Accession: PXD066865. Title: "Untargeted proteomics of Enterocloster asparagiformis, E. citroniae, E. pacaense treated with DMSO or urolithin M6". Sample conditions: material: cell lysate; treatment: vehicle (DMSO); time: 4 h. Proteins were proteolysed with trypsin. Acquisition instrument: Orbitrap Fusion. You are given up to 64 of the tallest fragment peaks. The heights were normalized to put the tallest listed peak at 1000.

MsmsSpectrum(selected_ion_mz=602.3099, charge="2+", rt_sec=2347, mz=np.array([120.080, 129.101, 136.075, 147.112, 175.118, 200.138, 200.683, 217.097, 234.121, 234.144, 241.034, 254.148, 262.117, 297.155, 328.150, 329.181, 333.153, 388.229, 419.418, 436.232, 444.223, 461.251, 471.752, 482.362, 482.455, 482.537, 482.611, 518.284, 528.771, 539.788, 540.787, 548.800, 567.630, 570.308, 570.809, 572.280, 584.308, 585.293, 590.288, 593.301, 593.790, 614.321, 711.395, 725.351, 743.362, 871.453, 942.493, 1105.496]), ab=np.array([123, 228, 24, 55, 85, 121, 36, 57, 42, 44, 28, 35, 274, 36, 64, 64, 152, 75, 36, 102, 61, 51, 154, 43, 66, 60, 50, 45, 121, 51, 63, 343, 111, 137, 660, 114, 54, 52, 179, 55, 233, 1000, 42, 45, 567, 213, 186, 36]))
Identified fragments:
  175.118 y1
  388.229 y4
  614.321 y6
  743.362 y7
  871.453 y8
  436.232 y8 2+
  942.493 y9
  471.752 y9 2+
  528.771 y10 2+
  262.117 b2
  333.153 b3
  461.251 b4
  590.288 b5
  725.351 y7-H2O
  444.223 b4-NH3
  572.280 b5-H2O
  234.121 a2
  593.301 prec-H2O 2+
  593.790 prec-NH3 2+
  200.138 internal AK
  329.181 internal AKE
  120.080 immonium F
Best hit: FNAKEPEAAAR
Posterior probability: 0.99
Explained intensity: 62%; Bonds covered: 7 of 10; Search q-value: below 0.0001; Source protein: NADPH-dependent butanol dehydrogenase (adh, C0D5Y6); Species: [Clostridium] asparagiforme; Neutral mass: 1202.605 Da; Order taken from the database: P6-E7